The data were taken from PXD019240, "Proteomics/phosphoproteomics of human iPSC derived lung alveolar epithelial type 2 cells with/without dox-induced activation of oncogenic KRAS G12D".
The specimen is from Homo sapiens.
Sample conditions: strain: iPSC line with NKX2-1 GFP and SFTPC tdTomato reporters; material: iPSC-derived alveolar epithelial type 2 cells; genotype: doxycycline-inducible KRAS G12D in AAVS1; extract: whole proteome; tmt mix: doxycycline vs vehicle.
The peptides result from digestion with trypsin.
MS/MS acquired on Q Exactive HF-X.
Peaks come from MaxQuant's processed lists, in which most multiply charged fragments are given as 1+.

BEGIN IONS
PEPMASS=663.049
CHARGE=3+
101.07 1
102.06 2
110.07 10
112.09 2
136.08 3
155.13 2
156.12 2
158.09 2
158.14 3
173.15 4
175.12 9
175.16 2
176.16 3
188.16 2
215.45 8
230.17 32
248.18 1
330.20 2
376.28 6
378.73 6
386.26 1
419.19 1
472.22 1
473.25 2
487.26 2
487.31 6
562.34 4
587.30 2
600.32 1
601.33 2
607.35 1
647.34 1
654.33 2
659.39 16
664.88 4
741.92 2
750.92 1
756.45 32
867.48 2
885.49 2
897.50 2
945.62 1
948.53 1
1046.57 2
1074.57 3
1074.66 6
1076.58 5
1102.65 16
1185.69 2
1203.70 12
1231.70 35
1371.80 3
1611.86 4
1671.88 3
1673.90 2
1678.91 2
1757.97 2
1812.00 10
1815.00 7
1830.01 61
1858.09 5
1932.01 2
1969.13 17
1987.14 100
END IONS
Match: EK[TMT6plex]EK[TMT6plex]EEPPGEK[TMT6plex]
Estimated probability: 0.99
Runners-up: n/a
Elemental formula: C79[13C]12H150N17[15N]3O28 | Cleavages seen: 9 of 10 | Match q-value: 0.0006 | Protein: Mitochondrial inner membrane m-AAA protease component AFG3L2 (AFG3L2, Q9Y4W6) | Residues: 784-794 | Organism: Homo sapiens | Precursor neutral mass: 1986.125 Da | Order taken from the database: K4-E5
Peak annotations:
m/z 102.06: a1
m/z 230.17: whole tag
m/z 330.20: y4^2
m/z 376.28: y1
m/z 378.73: y5^2
m/z 487.31: b2
m/z 562.34: y3
m/z 607.35: b6-H2O^2
m/z 659.39: y4
m/z 664.88: b7^2
m/z 741.92: b9^2
m/z 750.92: y9^2
m/z 756.45: y5
m/z 867.48: y6-H2O
m/z 885.49: y6
m/z 1074.66: a5
m/z 1102.65: b5
m/z 1203.70: a6
m/z 1231.70: b6
m/z 1371.80: y8
m/z 1611.86: b10
m/z 1858.09: y10
m/z 1987.14: precursor